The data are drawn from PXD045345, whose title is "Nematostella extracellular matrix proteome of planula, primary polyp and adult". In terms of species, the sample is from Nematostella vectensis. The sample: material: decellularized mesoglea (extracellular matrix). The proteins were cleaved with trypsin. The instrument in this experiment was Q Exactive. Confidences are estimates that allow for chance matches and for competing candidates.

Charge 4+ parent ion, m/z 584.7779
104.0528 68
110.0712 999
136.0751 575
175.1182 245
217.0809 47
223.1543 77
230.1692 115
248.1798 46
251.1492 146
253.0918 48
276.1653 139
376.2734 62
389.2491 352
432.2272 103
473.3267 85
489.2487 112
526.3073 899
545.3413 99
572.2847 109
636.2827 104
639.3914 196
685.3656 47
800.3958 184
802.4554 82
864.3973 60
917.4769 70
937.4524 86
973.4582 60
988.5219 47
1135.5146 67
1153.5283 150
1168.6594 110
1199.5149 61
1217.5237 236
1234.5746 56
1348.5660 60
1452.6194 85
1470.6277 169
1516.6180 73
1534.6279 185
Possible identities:
1. (+229.16)-SDGM(+15.99)IDHTDMADYLHLTR (99%)
Modifications: a TMT 6/10/11-plex tag on the N-terminus and oxidation on M4; Matched intensity: 91%; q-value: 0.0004; Protein match: SGNH hydrolase-type esterase domain-containing protein (NEMVEDRAFT_v1g200840, A7RR23); Protein positions: 178-195; Observed mass: 2335.082 Da
Marked peaks: 175.1182: y1; 276.1653: y2; 389.2491: y3; 526.3073: y4; 639.3914: y5; 802.4554: y6; 917.4769: y7; 988.5219: y8; 1234.5746: y10; 432.2272: b2; 489.2487: b3; 636.2827: b4; 864.3973: b6; 1217.5237: b9; 1348.5660: b10; 1534.6279: b12; 572.2847: b4-CH4SO; 685.3656: b5-CH4SO; 800.3958: b6-CH4SO; 937.4524: b7-CH4SO; 1153.5283: b9-CH4SO; 1199.5149: b9-H2O; 1470.6277: b12-CH4SO; 1516.6180: b12-H2O; 217.0809: TD internal; 223.1543: LH-CO internal; 251.1492: LH internal; 253.0918: DH internal; 104.0528: imm. M; 110.0712: imm. H; 136.0751: imm. Y; 230.1692: intact tag